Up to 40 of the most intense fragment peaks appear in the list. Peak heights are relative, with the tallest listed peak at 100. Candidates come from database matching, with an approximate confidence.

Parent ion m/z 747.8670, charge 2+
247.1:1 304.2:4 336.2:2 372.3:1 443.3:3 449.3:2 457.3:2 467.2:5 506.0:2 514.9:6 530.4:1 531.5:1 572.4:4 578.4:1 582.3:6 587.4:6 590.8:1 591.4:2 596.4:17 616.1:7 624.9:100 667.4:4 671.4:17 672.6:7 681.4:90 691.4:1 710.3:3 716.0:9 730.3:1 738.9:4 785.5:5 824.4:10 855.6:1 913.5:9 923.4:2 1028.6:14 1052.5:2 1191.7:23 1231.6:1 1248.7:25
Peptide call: [TMT6plex]-AAAEVNQDYGLD
Certainty: 0.99
Modified residues: a TMT 6/10/11-plex tag on the N-terminus
Precursor mass error: -0.4 ppm
Bonds covered: 9 of 11
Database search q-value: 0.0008
Protein's organism: Homo sapiens
Peptide ends: one end was not made by the enzyme
Order not shown by the fragments: A1-A2, L11-D12
Ions assigned:
247.1 1 ?
304.2 4 y3
336.2 2 ?
372.3 1 b2
443.3 3 b3
449.3 2 y4-H2O
457.3 2 ?
467.2 5 y4
506.0 2 ?
514.9 6 ?
530.4 1 ?
531.5 1 ?
572.4 4 b4
578.4 1 ?
582.3 6 y5
587.4 6 ?
590.8 1 ?
591.4 2 ?
596.4 17 ?
616.1 7 ?
624.9 100 ?
667.4 4 ?
671.4 17 b5
672.6 7 b5 M+1
681.4 90 ?
691.4 1 ?
710.3 3 y6
716.0 9 ?
730.3 1 ?
738.9 4 p-H2O^2
785.5 5 b6
824.4 10 y7
855.6 1 ?
913.5 9 b7
923.4 2 y8
1028.6 14 b8
1052.5 2 ?
1191.7 23 b9
1231.6 1 b10-NH3
1248.7 25 b10

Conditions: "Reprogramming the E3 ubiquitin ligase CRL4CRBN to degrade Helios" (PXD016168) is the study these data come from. Species sampled: Homo sapiens. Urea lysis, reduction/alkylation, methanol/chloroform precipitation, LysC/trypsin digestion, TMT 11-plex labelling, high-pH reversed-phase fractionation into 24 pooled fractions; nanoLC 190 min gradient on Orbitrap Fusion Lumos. The sample: run type: fraction series; strain: Jurkat; material: cells; health: T-cell acute lymphoblastic leukemia cell line; time: 4 hours; tmt channels: vehicle (DMSO) x3, ALV1 1 µM, ALV2 1 µM; fraction: 24. Proteins were cut into peptides with trypsin. Spectra were recorded on Orbitrap Fusion Lumos using CID fragmentation. Fragment tolerance: 0.5 m/z.